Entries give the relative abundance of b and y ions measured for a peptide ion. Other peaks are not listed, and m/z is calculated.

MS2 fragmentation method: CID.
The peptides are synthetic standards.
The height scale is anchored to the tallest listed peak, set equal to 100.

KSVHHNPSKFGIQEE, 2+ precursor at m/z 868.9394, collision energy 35
pk 1521.74 1 (y13)
pk 1460.78 1 (b13)
pk 1422.68 8 (y12)
pk 1332.72 40 (b12)
pk 1285.62 35 (y11)
pk 1219.63 6 (b11)
pk 1162.61 11 (b10)
pk 1148.56 40 (y10)
pk 1034.52 96 (y9)
pk 1015.54 37 (b9)
pk 937.46 7 (y8)
pk 887.45 17 (b8)
pk 850.43 22 (y7)
pk 804.89 47 (y14²⁺)
pk 800.42 5 (b7)
pk 795.41 100 (b14²⁺)
pk 761.38 10 (y13²⁺)
pk 730.89 71 (b13²⁺)
pk 722.34 52 (y6)
pk 711.84 17 (y12²⁺)
pk 703.36 67 (b6)
pk 666.86 13 (b12²⁺)
pk 643.31 6 (y11²⁺)
pk 610.32 2 (b11²⁺)
pk 589.32 29 (b5)
pk 575.27 14 (y5)
pk 574.78 4 (y10²⁺)
pk 518.25 2 (y4)
pk 452.26 19 (b4)
pk 405.16 7 (y3)
pk 400.71 2 (b7²⁺)

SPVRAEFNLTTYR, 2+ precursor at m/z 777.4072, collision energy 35
pk 1379.70 32 (b12)
pk 1216.63 18 (b11)
pk 1115.58 62 (b10)
pk 1114.55 71 (y9)
pk 1043.52 38 (y8)
pk 1014.54 32 (b9)
pk 914.47 100 (y7)
pk 901.45 24 (b8)
pk 787.41 6 (b7)
pk 767.40 29 (y6)
pk 733.89 15 (y12²⁺)
pk 690.35 3 (b12²⁺)
pk 685.36 21 (y11²⁺)
pk 653.36 12 (y5)
pk 640.34 50 (b6)
pk 635.83 24 (y10²⁺)
pk 557.78 3 (y9²⁺)
pk 540.28 15 (y4)
pk 511.30 9 (b5)
pk 451.23 6 (b8²⁺)
pk 440.26 24 (b4)
pk 439.23 12 (y3)
pk 338.18 9 (y2)
pk 320.67 9 (b6²⁺)
pk 284.16 6 (b3)

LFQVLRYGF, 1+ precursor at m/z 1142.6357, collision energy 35
pk 1029.55 10 (y8)
pk 977.56 64 (b8)
pk 920.54 22 (b7)
pk 882.48 9 (y7)
pk 757.47 100 (b6)
pk 754.42 16 (y6)
pk 655.36 14 (y5)
pk 601.37 19 (b5)
pk 542.27 14 (y4)
pk 488.29 26 (b4)
pk 389.22 24 (b3)
pk 386.17 2 (y3)

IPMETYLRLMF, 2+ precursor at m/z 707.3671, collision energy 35
pk 1300.64 7 (y10)
pk 1248.65 5 (b10)
pk 1203.59 24 (y9)
pk 1117.61 17 (b9)
pk 1072.55 26 (y8)
pk 1004.52 14 (b8)
pk 943.51 32 (y7)
pk 848.42 3 (b7)
pk 842.46 19 (y6)
pk 735.34 6 (b6)
pk 679.40 19 (y5)
pk 650.83 100 (y10²⁺)
pk 624.83 46 (b10²⁺)
pk 602.30 2 (y9²⁺)
pk 572.27 11 (b5)
pk 566.31 15 (y4)
pk 559.31 44 (b9²⁺)
pk 502.77 25 (b8²⁺)
pk 472.26 2 (y7²⁺)
pk 471.23 6 (b4)
pk 410.21 1 (y3)
pk 342.18 1 (b3)
pk 297.13 4 (y2)
pk 211.14 1 (b2)

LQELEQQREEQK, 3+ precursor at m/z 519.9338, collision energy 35
pk 722.85 22 (y11²⁺)
pk 706.34 1 (b11²⁺)
pk 658.83 100 (y10²⁺)
pk 642.31 3 (b10²⁺)
pk 594.30 8 (y9²⁺)
pk 537.76 3 (y8²⁺)
pk 484.28 1 (b4)
pk 473.24 1 (y7²⁺)
pk 371.19 3 (b3)
pk 275.17 2 (y2)
pk 242.15 10 (b2)

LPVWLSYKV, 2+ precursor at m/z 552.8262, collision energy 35
pk 991.56 10 (y8)
pk 987.57 11 (b8)
pk 894.51 22 (y7)
pk 859.47 17 (b7)
pk 795.44 34 (y6)
pk 696.41 3 (b6)
pk 609.36 30 (y5)
pk 496.29 100 (b4)
pk 494.29 20 (b8²⁺)
pk 447.76 4 (y7²⁺)
pk 409.24 6 (y3)
pk 398.22 1 (y6²⁺)
pk 310.21 9 (b3)
pk 246.18 4 (y2)
pk 211.14 11 (b2)

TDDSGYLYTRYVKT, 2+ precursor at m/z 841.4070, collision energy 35
pk 1465.73 2 (y12)
pk 1434.65 100 (b12)
pk 1350.71 3 (y11)
pk 1335.59 22 (b11)
pk 1263.67 8 (y10)
pk 1206.65 8 (y9)
pk 1172.52 18 (b10)
pk 1043.59 41 (y8)
pk 1016.42 4 (b9)
pk 930.50 54 (y7)
pk 915.37 6 (b8)
pk 790.88 32 (y13²⁺)
pk 781.88 13 (b13²⁺)
pk 767.44 34 (y6)
pk 752.31 10 (b7)
pk 733.37 89 (y12²⁺)
pk 717.83 7 (b12²⁺)
pk 675.86 73 (y11²⁺)
pk 668.30 12 (b11²⁺)
pk 666.39 19 (y5)
pk 639.23 10 (b6)
pk 632.34 5 (y10²⁺)
pk 603.83 8 (y9²⁺)
pk 586.76 5 (b10²⁺)
pk 522.30 2 (y8²⁺)
pk 510.29 5 (y4)
pk 476.16 3 (b5)
pk 419.14 2 (b4)
pk 347.23 2 (y3)
pk 332.11 4 (b3)
pk 248.16 6 (y2)